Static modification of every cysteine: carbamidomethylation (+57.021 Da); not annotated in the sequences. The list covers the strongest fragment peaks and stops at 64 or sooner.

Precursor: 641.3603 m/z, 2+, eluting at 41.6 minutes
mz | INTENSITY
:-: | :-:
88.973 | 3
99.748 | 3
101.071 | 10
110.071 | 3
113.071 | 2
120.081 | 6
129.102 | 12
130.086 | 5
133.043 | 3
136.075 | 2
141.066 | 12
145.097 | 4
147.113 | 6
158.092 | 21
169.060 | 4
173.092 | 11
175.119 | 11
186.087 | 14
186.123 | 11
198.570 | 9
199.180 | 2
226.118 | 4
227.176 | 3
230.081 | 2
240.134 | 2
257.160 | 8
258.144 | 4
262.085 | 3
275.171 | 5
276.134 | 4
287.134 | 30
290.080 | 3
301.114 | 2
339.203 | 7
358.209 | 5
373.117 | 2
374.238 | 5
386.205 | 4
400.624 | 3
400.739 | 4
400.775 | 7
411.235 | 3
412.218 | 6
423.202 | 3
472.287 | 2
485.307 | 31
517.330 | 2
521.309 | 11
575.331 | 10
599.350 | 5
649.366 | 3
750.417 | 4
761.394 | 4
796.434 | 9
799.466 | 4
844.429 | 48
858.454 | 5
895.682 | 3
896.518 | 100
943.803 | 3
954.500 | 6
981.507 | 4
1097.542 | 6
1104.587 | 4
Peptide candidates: {"TANVPSLNPQIK": 0.75, "TANVPSLNPIQK": 0.25}
The order of two neighbouring residues is in doubt.
Fragment matches (first sequence): [(101.071, "immonium Q"), (129.102, "y1-H2O"), (130.086, "y1-NH3"), (145.097, "a2"), (147.113, "y1"), (173.092, "b2"), (287.134, "b3"), (339.203, "int(PQI)"), (358.209, "a4"), (386.205, "b4"), (412.218, "int(PSLN)"), (485.307, "y4"), (599.350, "y5"), (799.466, "y7"), (896.518, "y8")]
Another precursor seems to contribute: NADGQFQFVQK/2 at m/z 641.31, with b2 186.087, y2 275.171, b3 301.114, y3 374.238, y4 521.309, y5 649.366, y6 796.434, y8 981.507

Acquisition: The sample comes from Schistosoma mansoni. Conditions of this sample: material: esophageal fragment of adult worm; time: adult, 45 days after mouse infection. Protease used: trypsin. MS/MS acquired on Q Exactive HF.